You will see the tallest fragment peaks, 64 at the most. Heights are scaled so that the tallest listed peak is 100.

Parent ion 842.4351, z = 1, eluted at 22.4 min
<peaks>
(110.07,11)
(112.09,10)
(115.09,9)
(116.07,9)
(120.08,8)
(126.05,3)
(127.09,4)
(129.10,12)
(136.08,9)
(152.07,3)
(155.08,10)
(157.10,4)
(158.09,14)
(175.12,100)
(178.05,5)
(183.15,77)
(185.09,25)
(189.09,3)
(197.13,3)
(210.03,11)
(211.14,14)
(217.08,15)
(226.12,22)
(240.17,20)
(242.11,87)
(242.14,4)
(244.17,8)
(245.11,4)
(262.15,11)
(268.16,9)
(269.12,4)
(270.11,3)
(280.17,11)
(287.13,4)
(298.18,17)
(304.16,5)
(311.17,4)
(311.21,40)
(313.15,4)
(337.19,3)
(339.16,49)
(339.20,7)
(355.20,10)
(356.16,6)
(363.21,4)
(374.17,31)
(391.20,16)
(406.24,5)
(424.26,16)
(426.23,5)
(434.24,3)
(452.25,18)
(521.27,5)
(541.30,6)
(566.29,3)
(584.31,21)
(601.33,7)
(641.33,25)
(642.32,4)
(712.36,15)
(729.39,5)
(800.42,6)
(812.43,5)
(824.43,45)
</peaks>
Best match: (+42.01)-AAGPISER 99%
Chemical formula: C35H59N11O13; Calculated monoisotopic mass: 841.4294 Da; Precursor mass error: -1.8 ppm; Bond coverage: 7 of 7; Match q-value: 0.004; Organism: Mus musculus
Annotation:
175.12 y(1)
304.16 y(2)
391.20 y(3)
601.33 y(5)
729.39 y(7)
185.09 b(2)
242.11 b(3)
339.16 b(4)
452.25 b(5)
584.31 y(5)-17
641.33 y(6)-17
712.36 y(7)-17
434.24 b(5)-18
521.27 b(6)-18
157.10 a(2)
311.17 a(4)
424.26 a(5)
824.43 p-18
127.09 internal GP-28
155.08 internal GP
183.15 internal PI-28
189.09 internal SE-28
211.14 internal PI
217.08 internal SE
226.12 internal AGP
268.16 internal GPI
280.17 internal PIS-18
298.18 internal PIS
339.20 internal AGPI
355.20 internal GPIS
112.09 imm(R-17)

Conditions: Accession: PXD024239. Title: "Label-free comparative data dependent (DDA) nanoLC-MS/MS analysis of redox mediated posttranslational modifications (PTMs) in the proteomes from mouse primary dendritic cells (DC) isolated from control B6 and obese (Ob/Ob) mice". The biological material was derived from Mus musculus. The digestion used trypsin. Instrument: Q Exactive HF.